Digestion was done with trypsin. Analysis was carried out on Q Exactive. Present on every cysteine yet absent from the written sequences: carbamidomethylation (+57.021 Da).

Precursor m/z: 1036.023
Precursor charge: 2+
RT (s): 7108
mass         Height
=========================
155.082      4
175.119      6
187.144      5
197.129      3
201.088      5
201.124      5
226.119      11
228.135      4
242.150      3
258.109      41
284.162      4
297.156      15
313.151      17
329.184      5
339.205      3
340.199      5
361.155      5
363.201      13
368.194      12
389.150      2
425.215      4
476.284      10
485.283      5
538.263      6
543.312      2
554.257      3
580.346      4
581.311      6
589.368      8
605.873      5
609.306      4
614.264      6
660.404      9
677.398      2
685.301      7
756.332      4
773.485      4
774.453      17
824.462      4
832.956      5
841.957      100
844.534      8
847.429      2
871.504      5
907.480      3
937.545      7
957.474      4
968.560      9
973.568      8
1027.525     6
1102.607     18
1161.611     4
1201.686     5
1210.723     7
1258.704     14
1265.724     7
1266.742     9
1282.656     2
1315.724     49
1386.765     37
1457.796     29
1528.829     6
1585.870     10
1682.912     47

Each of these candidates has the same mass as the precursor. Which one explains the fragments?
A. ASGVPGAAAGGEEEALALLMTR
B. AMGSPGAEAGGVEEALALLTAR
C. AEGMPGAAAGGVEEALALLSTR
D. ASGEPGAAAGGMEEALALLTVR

It is C, AEGMPGAAAGGVEEALALLSTR.

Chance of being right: 99%
Peak labels: 175.119 -> y1, 363.201 -> y3, 476.284 -> y4, 589.368 -> y5, 660.404 -> y6, 773.485 -> y7, 844.534 -> y8, 973.568 -> y9, 1102.607 -> y10, 1201.686 -> y11, 1258.704 -> y12, 1315.724 -> y13, 1386.765 -> y14, 1457.796 -> y15, 1528.829 -> y16, 1585.870 -> y17, 1682.912 -> y18, 841.957 -> y18^2+, 907.480 -> y19^2+, 201.088 -> b2, 258.109 -> b3, 389.150 -> b4, 614.264 -> b7, 685.301 -> b8, 756.332 -> b9, 832.956 -> y18-H2O^2+, 361.155 -> a4, 1027.525 -> precursor-NH3^2+, 155.082 -> internal PG, 201.124 -> internal LS, 226.119 -> internal PGA, 297.156 -> internal PGAA, 368.194 -> internal PGAAA, 425.215 -> internal PGAAAG